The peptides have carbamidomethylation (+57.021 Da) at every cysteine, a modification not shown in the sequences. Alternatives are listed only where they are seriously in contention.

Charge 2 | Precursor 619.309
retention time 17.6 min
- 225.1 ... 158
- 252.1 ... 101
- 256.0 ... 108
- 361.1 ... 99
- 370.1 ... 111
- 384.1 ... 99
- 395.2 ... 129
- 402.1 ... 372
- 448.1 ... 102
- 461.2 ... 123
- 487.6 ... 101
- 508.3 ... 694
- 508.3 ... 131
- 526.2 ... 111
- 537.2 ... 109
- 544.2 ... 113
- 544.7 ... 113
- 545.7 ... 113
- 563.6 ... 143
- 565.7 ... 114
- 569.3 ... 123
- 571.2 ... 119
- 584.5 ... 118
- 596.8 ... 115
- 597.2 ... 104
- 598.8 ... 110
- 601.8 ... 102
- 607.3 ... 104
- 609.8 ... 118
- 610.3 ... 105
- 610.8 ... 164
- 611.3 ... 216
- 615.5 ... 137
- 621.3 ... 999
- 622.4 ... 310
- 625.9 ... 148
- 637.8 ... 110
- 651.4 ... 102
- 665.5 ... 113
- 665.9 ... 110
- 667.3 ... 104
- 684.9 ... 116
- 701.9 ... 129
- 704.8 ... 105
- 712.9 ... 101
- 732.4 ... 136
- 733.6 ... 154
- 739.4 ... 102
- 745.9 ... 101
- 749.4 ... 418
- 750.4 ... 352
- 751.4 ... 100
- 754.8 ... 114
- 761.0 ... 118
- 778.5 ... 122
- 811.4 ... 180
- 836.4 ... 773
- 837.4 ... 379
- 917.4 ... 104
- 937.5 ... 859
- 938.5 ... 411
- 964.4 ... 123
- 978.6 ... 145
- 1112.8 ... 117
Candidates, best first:
- GGGQ[Deamidated]TSQLYAVR, 0.80
- GGGQTSQ[Deamidated]LYAVR, 0.10
Localization is not certain.
From protein: 40S small subunit ribosomal protein uS9 (A0A7L5NVG8)
Position in protein: 79-90
Peak labels (best match):
y4 508.3
y5 621.3
y6 749.4
y7 836.4
y8 937.5
b5 402.1
b10 964.4
y6-NH3 732.4
b5-H2O 384.1
precursor-H2O 2+ 610.3
y5 13C 622.4
y7 13C 837.4
y8 13C 938.5

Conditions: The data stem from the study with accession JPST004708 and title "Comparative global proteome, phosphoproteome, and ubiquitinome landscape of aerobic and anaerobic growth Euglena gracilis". The sample originates from Euglena gracilis. Conditions of this sample: strain: NIES-48; material: cells; treatment: anaerobic (sealed, dark, no shaking, 2 days); medium: nitrogen-free modified Cramer-Myers medium pH 3.5; extract: K-epsilon-GG ubiquitin remnant peptide enrichment; method: timsTOF HT, 60 min gradient, DDA. The peptides result from digestion with trypsin. The fragment scans are low resolution (about ±0.5 m/z).